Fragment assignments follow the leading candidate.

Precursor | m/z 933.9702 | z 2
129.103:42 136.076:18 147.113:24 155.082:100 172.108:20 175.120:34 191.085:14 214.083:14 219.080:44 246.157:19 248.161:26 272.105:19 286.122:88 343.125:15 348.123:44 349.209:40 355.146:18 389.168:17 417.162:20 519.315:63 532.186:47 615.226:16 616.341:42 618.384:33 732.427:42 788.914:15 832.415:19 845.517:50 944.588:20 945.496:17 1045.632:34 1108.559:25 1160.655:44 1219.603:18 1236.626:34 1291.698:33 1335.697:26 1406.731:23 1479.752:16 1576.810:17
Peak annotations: 175.12 (y1 +R) | 246.16 (y2 +A) | 616.34 (y6) | 832.42 (y8 +TD) | 945.50 (y9 +L) | 1108.56 (y10 +Y) | 1236.63 (y11 +Q) | 1335.70 (y12 +V) | 1406.73 (y13 +A) | 219.08 (b2 +M[Oxidation]A) | 348.12 (b3 +E) | 1219.60 (y11-17) | 155.08 (b2-64) | 191.09 (a2) | 136.08 (immonium Y)
Possible peptides:
1. M[Oxidation]AELAVQYLTDLGAEAR (0.99)
Modified residues: oxidation on M1
Molecular formula: C80H131N21O28S
Backbone bonds with an ion: 11 of 16
Source protein: Putative Peptidase M20 (NITMOv2_4593, A0A0K2GJ51)
Position in protein: 44-60
Measured neutral mass: 1865.926 Da
Residues the ladder does not order: M1-A2, T10-D11, L12-E15
Probable co-eluting peptide: ASMPGMMDTVLNVGLTTK, 2+, precursor 933.46. Ions: 147.11 (y1) | 248.16 (y2) | 349.21 (y3) | 519.32 (y5) | 618.38 (y6) | 732.43 (y7) | 845.52 (y8) | 1045.63 (y10) | 1160.66 (y11) | 1291.70 (y12) | 1479.75 (y14) | 1576.81 (y15)

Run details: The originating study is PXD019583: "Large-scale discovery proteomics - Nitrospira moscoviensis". Taxon: Nitrospira moscoviensis. Conditions of this sample: strain: M-1; genome: NZ_CP011801.1; material: cells; medium: NOB mineral salts medium with nitrite; setting: membrane bioreactor, steady state; extract: membrane protein fraction (DDM solubilised). enzyme=trypsin. For these measurements the instrument was Q Exactive.